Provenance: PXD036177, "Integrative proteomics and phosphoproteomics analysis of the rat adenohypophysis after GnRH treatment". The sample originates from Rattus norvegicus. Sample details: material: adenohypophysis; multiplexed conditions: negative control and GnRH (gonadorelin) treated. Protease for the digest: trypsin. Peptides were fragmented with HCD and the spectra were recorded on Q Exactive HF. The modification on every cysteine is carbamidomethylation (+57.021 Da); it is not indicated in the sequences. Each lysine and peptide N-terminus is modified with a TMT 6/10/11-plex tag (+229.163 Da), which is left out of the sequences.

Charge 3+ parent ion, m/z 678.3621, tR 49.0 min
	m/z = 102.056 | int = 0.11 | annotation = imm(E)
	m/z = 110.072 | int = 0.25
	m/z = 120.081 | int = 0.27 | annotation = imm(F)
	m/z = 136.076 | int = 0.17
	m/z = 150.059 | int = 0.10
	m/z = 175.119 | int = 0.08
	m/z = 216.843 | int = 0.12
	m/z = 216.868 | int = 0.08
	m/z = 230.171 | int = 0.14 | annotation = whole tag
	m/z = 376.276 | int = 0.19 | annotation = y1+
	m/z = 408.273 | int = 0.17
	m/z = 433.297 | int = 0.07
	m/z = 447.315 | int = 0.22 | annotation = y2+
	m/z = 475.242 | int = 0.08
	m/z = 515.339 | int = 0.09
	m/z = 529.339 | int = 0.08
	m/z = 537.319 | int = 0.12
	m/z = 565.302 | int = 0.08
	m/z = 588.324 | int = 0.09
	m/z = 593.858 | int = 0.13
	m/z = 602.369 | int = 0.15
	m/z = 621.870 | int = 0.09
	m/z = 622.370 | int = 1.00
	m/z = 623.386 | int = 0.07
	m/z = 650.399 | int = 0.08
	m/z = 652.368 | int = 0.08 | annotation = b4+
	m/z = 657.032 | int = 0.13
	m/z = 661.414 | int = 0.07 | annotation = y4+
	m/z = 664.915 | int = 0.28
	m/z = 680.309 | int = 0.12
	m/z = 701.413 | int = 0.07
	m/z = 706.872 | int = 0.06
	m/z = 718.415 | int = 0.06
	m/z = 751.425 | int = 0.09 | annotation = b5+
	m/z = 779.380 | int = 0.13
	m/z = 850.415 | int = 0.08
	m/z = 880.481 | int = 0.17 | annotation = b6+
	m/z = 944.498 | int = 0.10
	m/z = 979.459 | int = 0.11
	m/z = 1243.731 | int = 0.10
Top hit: GFAFVEFESEDVAK (fairly confident, 90%)
PTMs: only the fixed ones; Elemental formula: C89[13C]8H143N17[15N]2O28; Calculated monoisotopic mass: 2032.0559 Da; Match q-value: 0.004; Protein: MKI67 FHA domain-interacting nucleolar phosphoprotein (Nifk, Q5RJM0); Location: 86-99